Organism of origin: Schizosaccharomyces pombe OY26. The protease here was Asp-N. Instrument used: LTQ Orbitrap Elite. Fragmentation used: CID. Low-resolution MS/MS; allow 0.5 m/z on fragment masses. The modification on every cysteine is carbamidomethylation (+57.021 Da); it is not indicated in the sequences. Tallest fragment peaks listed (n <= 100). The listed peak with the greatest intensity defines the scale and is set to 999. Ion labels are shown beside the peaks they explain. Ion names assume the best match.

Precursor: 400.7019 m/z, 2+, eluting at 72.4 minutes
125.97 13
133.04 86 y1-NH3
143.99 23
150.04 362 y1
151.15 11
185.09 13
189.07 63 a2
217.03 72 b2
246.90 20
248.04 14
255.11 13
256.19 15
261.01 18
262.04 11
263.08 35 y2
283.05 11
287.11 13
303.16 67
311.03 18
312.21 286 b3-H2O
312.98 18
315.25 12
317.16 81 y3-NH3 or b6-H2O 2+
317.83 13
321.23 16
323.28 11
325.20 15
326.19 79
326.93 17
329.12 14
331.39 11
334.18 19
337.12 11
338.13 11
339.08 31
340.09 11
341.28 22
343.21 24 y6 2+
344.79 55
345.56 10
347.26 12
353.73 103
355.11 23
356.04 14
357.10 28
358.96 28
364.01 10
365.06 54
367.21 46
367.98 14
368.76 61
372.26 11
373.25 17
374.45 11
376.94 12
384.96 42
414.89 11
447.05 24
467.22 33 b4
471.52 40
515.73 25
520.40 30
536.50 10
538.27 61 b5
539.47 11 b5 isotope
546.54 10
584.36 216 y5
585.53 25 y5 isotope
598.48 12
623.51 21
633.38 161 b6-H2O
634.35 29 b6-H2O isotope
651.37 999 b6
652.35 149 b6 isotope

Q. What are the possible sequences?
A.
1. DTIHALM | firm, 99%

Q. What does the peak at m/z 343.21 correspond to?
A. The identity of the m/z 343.21 peak is y6 2+: the last 6 residues (TIHALM), charge 2+.